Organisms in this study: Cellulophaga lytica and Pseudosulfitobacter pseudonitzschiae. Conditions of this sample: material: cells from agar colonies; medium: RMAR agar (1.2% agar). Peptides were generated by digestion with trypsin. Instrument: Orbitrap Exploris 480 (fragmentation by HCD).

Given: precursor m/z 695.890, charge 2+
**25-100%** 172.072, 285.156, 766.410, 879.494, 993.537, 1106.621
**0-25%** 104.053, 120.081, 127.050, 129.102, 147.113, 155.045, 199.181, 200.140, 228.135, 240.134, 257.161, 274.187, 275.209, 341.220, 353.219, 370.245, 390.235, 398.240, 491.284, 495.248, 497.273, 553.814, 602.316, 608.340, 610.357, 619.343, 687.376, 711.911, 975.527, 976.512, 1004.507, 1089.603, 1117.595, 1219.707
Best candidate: GNLINLFQTDKK
ID confidence: 0.99
PTMs: none
Molecular formula: C62H103N17O19
Calculated monoisotopic mass: 1389.7616 Da
Intensity explained: 90%
Bond coverage: 10 of 11
What each peak is: y1 +K 147.113 | y2 +K 275.209 | y3 +D 390.235 | y4 +T 491.284 | y5 +Q 619.343 | y6 +F 766.410 | y7 +L 879.494 | y8 +N 993.537 | y8^2 497.273 | y9 +I 1106.621 | y9^2 553.814 | y10 +L 1219.707 | y10^2 610.357 | b2 +GN 172.072 | b3 +L 285.156 | b4 +I 398.240 | y1-H2O 129.102 | y5-NH3 602.316 | y8-H2O 975.527 | y8-NH3 976.512 | y9-NH3 1089.603 | b2-NH3 155.045 | b6-NH3 608.340 | a3 257.161 | a4 370.245 | p-NH3^2 687.376 | internal NL-CO 200.140 | internal NL 228.135 | internal NLI 341.220 | immonium F 120.081